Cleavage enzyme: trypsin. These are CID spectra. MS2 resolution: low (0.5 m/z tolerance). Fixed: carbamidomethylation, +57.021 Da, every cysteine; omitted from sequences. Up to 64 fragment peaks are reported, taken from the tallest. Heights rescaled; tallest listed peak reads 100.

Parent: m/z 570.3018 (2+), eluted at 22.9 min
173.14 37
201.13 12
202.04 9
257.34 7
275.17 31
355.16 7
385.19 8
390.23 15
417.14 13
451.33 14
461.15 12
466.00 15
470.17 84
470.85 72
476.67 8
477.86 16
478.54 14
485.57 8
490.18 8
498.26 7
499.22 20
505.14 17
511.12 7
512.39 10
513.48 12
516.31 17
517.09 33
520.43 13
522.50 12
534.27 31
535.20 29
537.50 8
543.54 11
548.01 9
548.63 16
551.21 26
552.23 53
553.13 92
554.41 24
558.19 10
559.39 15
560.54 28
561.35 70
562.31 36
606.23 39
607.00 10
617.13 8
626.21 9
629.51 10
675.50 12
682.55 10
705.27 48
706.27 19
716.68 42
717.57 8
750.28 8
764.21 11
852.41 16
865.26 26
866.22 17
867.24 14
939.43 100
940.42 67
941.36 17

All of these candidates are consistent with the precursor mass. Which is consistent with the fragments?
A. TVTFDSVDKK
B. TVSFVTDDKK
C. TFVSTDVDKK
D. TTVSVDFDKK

B (TVSFVTDDKK).

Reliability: confident
What each peak is: 173.14 is a2, 201.13 is b2, 275.17 is y2, 390.23 is y3, 417.14 is b4-H2O, 470.17 is y8^2+, 505.14 is y4, 516.31 is b5-H2O, 534.27 is b5, 561.35 is precursor-H2O^2+, 606.23 is y5, 705.27 is y6, 706.27 is y6 13C, 750.28 is b7, 852.41 is y7, 865.26 is b8, 866.22 is b8 13C, 939.43 is y8, 940.42 is y8 13C